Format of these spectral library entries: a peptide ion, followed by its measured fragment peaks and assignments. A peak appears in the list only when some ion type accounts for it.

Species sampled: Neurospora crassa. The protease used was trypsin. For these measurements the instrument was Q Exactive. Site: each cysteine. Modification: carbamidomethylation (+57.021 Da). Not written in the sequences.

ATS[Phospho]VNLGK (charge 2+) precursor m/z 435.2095
• 129.102 → 100 y1-H2O
• 130.087 → 36 y1-NH3
• 145.097 → 31 a2
• 147.113 → 38 y1
• 155.081 → 20 b2-H2O
• 173.093 → 19 b2
• 204.135 → 47 y2
• 317.219 → 20 y3
• 431.263 → 24 y4
• 599.353 → 31 y6-H3PO4
Confidence in the match: very likely, 95%

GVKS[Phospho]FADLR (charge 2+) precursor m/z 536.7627
• 120.081 → 2 Imm-F
• 129.103 → 100 a2
• 157.097 → 3 b2
• 158.093 → 4 y1-NH3
• 175.119 → 15 y1
• 228.171 → 2 internal VK
• 271.176 → 4 y2-NH3
• 288.203 → 86 y2
• 354.215 → 4 b4-H3PO4
• 403.231 → 2 y3
• 409.729 → 7 y7-H3PO4++
• 474.269 → 4 y4
• 621.335 → 11 y5
• 687.343 → 2 b7-H3PO4
• 690.358 → 33 y6-H3PO4
• 818.451 → 6 y7-H3PO4
Confidence in the match: near certain, 99%